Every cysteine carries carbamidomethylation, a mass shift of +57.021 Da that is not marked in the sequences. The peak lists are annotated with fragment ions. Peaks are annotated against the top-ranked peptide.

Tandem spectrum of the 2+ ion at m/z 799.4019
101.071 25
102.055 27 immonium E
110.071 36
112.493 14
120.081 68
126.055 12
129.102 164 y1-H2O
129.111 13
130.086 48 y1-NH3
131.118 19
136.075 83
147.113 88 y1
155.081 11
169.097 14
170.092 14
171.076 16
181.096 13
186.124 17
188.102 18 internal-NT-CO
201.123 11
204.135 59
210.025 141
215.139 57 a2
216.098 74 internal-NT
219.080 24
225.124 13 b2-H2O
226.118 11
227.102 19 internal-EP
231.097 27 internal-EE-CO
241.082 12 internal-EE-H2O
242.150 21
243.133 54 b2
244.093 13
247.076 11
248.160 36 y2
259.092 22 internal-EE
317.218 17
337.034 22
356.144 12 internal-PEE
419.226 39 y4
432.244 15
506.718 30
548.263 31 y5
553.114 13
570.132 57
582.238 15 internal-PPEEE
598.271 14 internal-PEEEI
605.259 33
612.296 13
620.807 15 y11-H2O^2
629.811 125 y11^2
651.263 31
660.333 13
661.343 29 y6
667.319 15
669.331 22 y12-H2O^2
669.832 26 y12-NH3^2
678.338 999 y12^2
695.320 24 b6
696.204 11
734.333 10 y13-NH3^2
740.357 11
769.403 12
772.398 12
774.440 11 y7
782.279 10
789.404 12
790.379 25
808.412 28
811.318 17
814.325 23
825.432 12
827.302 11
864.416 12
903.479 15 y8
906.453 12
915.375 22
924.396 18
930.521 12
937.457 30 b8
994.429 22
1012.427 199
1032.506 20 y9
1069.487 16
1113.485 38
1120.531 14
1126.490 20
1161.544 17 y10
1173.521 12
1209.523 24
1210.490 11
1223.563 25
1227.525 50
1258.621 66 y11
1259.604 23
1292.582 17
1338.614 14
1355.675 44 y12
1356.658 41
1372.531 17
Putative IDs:
- LEPPEEEIIEGNTK [firm]
Mods: none; Chemical formula: C69H112N16O27; Matched intensity: 57%; Protein match: N-terminal EF-hand calcium-binding protein 1 (NECAB1, Q8N987); Protein's organism: Homo sapiens; Order not shown by the fragments: L1-E2, G11-N12

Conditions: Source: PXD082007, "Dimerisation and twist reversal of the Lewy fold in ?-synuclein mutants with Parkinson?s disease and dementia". Organism of origin: Homo sapiens. Experimental condition: material: brain; extract: sarkosyl-insoluble fraction; clinical group: Parkinson's disease; method: label-free LC-MS/MS, Q Exactive Plus. Digestion enzyme: trypsin. Fragmentation technique: HCD.